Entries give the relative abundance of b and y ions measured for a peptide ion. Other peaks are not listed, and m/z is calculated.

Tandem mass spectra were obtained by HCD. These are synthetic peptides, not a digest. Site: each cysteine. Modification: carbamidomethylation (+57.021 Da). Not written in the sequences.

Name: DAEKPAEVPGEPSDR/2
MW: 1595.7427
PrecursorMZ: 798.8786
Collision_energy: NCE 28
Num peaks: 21
175.119 70 y1
187.071 80 b2
316.114 130 b3
444.209 50 b4
474.231 140 y4
541.262 30 b5
577.278 40 y11^2
612.299 20 b6
641.325 190 y12^2
660.295 20 y6
705.847 30 y13^2
741.365 140 y14^2
757.348 450 y7
840.410 150 b8
856.416 120 y8
985.458 40 y9
1056.496 50 y10
1123.527 60 b11
1153.548 999 y11
1281.643 10 y12
1422.638 20 b14

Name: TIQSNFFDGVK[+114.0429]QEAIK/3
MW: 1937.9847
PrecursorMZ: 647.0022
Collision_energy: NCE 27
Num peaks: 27
147.113 160 y1
215.139 519 b2
260.197 80 y2
331.234 100 y3
343.198 80 b3
415.740 110 y6^2
430.230 20 b4
460.277 100 y4
465.274 30 y7^2
493.785 110 y8^2
544.273 10 b5
551.299 60 y9^2
588.335 190 y5
624.833 170 y10^2
691.341 50 b6
698.367 130 y11^2
755.388 190 y12^2
798.904 569 y13^2
830.473 420 y6
862.934 999 y14^2
929.541 50 y7
986.563 360 y8
1010.458 20 b9
1101.590 340 y9
1248.658 230 y10
1395.727 50 y11
1509.770 20 y12

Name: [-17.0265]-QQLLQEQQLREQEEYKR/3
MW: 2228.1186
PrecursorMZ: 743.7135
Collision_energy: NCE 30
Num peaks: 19
175.119 140 y1
240.098 360 b2
303.214 10 y2
353.182 879 b3
466.266 190 b4
569.286 160 y8^2
594.325 20 b5
595.320 50 y4
625.828 110 y9^2
689.857 140 y10^2
723.367 40 b6
724.362 50 y5
753.887 360 y11^2
818.408 739 y12^2
852.421 30 y6
882.437 999 y13^2
938.979 370 y14^2
981.464 30 y7
995.521 80 y15^2

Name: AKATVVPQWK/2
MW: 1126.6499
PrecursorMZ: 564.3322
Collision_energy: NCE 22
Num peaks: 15
147.113 50 y1
200.139 639 b2
271.176 140 b3
333.192 60 y2
372.224 90 b4
471.293 180 b5
528.814 150 y9^2
558.303 619 y4
570.361 320 b6
657.372 320 y5
756.440 190 y6
795.472 50 b8
857.488 370 y7
928.525 999 y8
981.552 40 b9

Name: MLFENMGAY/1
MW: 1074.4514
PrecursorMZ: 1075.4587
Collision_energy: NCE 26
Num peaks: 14
182.081 40 y1
245.132 300 b2
253.118 30 y2
310.140 90 y3
392.200 310 b3
441.180 150 y4
521.243 350 b4
555.223 350 y5
635.286 789 b5
684.266 170 y6
766.326 999 b6
823.348 300 b7
831.334 260 y7
894.385 529 b8

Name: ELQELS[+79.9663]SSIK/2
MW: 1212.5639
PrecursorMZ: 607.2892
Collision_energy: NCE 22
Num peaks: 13
147.113 330 y1
243.134 320 b2
260.197 110 y2
371.193 270 b3
434.261 140 y4
486.226 589 y8^2
500.235 130 b4
542.768 120 y9^2
601.259 999 y5
613.319 90 b5
714.343 460 y6
843.386 589 y7
971.445 230 y8